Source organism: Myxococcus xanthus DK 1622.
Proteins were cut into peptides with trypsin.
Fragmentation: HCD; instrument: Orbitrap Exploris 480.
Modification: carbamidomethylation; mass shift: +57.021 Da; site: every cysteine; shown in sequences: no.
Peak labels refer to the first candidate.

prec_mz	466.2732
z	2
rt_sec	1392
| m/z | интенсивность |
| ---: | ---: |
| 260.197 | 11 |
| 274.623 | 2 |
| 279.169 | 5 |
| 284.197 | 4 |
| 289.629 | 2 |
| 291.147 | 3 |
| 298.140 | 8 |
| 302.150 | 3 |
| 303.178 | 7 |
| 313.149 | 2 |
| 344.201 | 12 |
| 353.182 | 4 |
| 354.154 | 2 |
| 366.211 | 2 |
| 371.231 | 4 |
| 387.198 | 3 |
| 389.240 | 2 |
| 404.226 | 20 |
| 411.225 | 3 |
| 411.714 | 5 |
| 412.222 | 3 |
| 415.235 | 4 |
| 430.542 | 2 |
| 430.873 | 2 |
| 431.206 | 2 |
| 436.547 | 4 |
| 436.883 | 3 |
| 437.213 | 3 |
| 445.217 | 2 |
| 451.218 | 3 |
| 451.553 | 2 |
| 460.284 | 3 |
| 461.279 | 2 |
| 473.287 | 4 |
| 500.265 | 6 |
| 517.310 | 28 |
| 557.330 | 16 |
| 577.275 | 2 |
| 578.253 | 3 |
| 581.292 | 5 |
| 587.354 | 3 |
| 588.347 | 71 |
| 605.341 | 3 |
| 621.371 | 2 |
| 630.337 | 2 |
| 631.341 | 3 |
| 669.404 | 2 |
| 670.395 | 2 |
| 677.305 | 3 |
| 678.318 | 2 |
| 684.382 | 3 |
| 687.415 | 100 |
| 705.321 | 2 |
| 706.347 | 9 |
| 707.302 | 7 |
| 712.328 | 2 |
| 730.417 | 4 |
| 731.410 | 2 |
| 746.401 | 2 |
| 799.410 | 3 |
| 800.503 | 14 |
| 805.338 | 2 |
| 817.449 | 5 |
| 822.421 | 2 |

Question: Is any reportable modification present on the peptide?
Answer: No, none.

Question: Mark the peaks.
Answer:
303.178: y3
404.226: y4
517.310: y5
588.347: y6
687.415: y7
800.503: y8
344.201: b3
415.235: b4
387.198: y4-NH3
669.404: y7-H2O
670.395: y7-NH3
284.197: internal LVA

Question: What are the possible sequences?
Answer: MLVALTGAR
Confidence: confident, 99%
Lower-ranked matches: nothing close

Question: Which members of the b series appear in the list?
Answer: b3 and b4.

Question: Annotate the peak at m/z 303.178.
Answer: Peak at m/z 303.178, assigned y3: the last 3 residues (GAR), charge 1+.

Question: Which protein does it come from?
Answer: O-methyltransferase family protein (MXAN_5983, Q1CZQ5), residues 54 to 62.

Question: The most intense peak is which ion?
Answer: For m/z 687.415, the assignment is y7: the last 7 residues (VALTGAR), charge 1+.